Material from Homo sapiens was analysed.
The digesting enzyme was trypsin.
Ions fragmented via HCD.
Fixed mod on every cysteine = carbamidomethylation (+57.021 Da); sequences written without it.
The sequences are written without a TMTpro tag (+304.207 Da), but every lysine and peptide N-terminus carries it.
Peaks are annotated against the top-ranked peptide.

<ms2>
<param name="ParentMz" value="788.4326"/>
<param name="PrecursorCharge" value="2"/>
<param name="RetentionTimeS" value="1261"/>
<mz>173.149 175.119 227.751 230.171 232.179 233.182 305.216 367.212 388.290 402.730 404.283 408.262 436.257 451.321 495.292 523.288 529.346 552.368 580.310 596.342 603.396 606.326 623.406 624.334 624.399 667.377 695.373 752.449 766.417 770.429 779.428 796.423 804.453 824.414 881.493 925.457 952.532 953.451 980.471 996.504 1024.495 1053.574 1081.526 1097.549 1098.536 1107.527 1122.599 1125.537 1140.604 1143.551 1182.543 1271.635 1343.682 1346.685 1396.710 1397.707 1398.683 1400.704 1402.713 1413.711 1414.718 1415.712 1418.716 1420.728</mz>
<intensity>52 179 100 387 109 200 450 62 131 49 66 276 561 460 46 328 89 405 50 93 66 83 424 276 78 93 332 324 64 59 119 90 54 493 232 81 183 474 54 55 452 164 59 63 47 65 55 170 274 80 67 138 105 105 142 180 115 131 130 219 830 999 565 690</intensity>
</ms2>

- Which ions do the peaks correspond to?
  305.22: whole tag
408.26: a1+
436.26: b1+
451.32: y1+
495.29: a2+
523.29: b2+
552.37: y2+
596.34: a3+
606.33: b3-H2O+
623.41: y3+
624.33: b3+
667.38: a4+
695.37: b4+
752.45: y4+
779.43: precursor-H2O++
796.42: a5+
824.41: b5+
881.49: y5+
952.53: y6+
953.45: b6+
996.50: a7+
1024.50: b7+
1053.57: y7+
1097.55: a8+
1107.53: b8-H2O+
1122.60: y8-H2O+
1125.54: b8+
1140.60: y8+

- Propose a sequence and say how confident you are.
  - MSTAEEATK [0.99]

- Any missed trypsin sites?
  No.

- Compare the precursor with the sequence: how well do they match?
  From the calculated m/z, 788.4308, an error of +2.2 ppm follows.

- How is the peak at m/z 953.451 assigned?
  m/z 953.451 represents b6+, namely the first 6 residues (MSTAEE), charge 1+.